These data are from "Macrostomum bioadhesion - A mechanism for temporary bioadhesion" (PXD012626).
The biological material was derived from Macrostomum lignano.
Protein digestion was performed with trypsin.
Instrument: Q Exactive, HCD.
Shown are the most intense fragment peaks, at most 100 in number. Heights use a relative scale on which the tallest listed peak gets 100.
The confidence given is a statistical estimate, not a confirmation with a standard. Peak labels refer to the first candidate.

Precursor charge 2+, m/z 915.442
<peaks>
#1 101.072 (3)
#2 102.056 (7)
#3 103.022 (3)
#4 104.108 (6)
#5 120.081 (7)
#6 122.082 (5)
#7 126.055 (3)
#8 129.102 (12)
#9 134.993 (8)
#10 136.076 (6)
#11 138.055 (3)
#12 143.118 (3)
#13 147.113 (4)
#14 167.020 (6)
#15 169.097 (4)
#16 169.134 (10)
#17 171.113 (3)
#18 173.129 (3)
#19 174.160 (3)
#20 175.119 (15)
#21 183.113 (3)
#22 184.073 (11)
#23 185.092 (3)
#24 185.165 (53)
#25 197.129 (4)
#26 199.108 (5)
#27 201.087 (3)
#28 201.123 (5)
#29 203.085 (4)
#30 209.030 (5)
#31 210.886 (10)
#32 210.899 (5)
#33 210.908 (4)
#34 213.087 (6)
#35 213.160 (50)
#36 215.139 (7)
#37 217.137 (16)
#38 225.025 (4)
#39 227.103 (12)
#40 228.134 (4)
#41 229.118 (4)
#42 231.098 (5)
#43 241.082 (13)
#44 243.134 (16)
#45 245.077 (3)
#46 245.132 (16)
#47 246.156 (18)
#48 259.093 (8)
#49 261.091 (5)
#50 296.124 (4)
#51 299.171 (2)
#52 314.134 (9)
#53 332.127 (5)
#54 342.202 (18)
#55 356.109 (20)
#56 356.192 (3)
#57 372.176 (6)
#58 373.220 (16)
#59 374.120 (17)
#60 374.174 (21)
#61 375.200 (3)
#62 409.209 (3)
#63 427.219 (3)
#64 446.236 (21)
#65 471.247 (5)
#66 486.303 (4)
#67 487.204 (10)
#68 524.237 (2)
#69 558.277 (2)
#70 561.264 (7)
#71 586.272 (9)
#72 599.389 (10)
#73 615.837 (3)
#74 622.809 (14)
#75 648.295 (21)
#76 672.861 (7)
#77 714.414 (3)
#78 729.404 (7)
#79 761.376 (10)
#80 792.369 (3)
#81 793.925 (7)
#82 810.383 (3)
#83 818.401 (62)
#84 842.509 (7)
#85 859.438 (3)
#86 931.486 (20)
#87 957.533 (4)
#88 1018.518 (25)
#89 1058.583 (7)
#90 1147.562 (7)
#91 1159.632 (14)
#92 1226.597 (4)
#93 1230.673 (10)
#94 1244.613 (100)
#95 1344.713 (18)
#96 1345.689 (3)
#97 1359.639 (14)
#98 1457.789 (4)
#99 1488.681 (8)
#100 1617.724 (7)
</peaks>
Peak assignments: y1 at 175.119, y2 at 246.156, y3 at 375.200, y4 at 446.236, y5 at 561.264, y6 at 648.295, y7 at 761.376, y8 at 818.401, y9 at 931.486, y10 at 1018.518, y11 at 1147.562, y12 at 1244.613, y12^2+ at 622.809, y13 at 1359.639, y14 at 1488.681, y15 at 1617.724, b2 at 213.160, b3 at 342.202, b4 at 471.247, b5 at 586.272, y12-H2O at 1226.597, a2 at 185.165, a5 at 558.277, int(LG-CO) at 143.118, int(LG) at 171.113, int(SL-CO) at 173.129, int(SL-H2O) at 183.113, int(DP-CO) at 185.092, int(PE-CO) at 199.108, int(AE) at 201.087, int(SL) at 201.123, int(DP) at 213.087, int(LE-CO) at 215.139, int(PE) at 227.103, int(EE-CO) at 231.098, int(EE-H2O) at 241.082, int(LE) at 243.134, int(ED) at 245.077, int(EE) at 259.093, int(PES-H2O) at 296.124, int(PES) at 314.134, int(EED-H2O) at 356.109, int(LEE) at 372.176, int(EED) at 374.120, int(PESL) at 427.219, int(LEED) at 487.204, immonium E at 102.056
Best candidate: VLEEDPESLGLSDAEAR (confidence 50%) or VLEEDPESIGLSDAEAR (confidence 50%)
I/L variants: identical fragment masses.
Another precursor seems to contribute: IMEINATTDKDLLPTR, charge 2, m/z 915.99; its peaks: b2 at 245.132, y3 at 373.220, b3 at 374.174, y4 at 486.303, y5 at 599.389, y6 at 714.414, y7 at 842.509, y8 at 957.533, y9 at 1058.583, y10 at 1159.632, y11 at 1230.673, y12 at 1344.713, y13 at 1457.789